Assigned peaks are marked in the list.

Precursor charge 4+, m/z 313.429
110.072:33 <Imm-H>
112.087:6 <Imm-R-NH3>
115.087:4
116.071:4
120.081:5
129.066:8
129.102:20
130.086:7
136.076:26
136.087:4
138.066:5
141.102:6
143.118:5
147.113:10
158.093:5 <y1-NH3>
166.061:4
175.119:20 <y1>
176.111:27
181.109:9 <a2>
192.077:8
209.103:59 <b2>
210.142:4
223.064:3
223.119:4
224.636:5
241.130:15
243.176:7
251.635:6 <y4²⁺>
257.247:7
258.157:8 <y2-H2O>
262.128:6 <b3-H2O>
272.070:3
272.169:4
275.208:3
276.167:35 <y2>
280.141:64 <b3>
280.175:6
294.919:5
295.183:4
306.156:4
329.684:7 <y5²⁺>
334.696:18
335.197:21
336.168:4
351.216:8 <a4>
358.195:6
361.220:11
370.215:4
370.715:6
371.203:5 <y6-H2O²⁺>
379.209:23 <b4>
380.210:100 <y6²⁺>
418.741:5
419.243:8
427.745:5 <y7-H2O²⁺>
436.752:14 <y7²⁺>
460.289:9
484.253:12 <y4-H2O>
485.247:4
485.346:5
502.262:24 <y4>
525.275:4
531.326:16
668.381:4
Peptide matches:
#1 AHAVITRPETR - 99%
Elemental formula: C53H91N19O16; Calculated mass: 1249.6891 Da; Bonds covered: 8 of 10; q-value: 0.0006; Observed mass: 1249.687 Da; Termini: one end was not made by the enzyme; Order not shown by the fragments: A1-H2, P8-E9

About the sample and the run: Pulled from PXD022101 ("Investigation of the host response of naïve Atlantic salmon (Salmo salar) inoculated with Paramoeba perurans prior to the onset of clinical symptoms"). Origin (species): Salmo salar. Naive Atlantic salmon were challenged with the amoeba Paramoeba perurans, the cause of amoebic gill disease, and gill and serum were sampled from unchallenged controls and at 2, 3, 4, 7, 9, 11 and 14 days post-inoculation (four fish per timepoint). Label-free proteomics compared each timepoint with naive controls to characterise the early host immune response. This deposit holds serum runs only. Sample details: material: blood serum. Protease used: trypsin. MS instrument: Q Exactive | fragmentation: HCD.